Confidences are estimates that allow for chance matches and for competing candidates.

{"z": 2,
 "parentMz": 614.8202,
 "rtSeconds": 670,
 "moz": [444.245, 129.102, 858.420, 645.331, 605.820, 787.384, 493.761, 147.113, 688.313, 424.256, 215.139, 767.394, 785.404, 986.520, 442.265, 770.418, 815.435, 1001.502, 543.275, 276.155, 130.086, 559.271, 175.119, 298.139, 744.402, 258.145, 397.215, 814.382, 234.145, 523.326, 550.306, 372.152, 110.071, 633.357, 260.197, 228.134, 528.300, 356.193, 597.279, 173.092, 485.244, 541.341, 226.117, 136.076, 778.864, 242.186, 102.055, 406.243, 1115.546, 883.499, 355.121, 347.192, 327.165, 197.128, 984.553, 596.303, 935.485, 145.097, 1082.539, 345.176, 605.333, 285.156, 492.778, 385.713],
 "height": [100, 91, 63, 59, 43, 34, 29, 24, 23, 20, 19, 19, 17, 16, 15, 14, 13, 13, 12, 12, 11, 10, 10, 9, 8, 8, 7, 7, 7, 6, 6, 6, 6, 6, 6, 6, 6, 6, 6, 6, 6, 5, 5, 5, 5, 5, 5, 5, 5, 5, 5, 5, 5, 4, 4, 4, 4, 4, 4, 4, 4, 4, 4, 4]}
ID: ELKAVEDPAEK
Assignment confidence: 90%
Modifications: none; Formula: C53H89N13O20; Monoisotopic mass: 1227.6347 Da; Precursor error: -7.2 ppm; Backbone bonds with an ion: 10 of 10; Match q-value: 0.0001; Protein match: Carboxyl transferase (Amuc_0201, B2UM96); Residues: 447-457; Taxon: Akkermansia muciniphila; Observed mass: 1227.626 Da; Order taken from the database: none
Labelled peaks:
444.245,y4
129.102,y1-H2O
858.420,y8
605.820,parent-H2O^2+
787.384,y7
493.761,y9^2+
147.113,y1
688.313,y6
424.256,b4-H2O
215.139,a2
767.394,b7-H2O
785.404,b7
986.520,y9
442.265,b4
276.155,y2
130.086,y1-NH3
559.271,y5
298.139,int. PAE
258.145,y2-H2O
523.326,b5-H2O
550.306,y10^2+
485.244,y9-NH3^2+
242.186,int. LK
102.055,a1
347.192,y3
935.485,b9-H2O
1082.539,b10

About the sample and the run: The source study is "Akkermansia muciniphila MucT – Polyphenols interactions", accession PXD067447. organism=Akkermansia muciniphila ATCC BAA-835. Conditions of this sample: strain: MucT (ATCC BAA-835); material: cells; medium: basal medium; treatment: vehicle control; time: 12 h. For digestion, trypsin was used. Mass spectrometer Orbitrap Exploris 480, fragmentation HCD.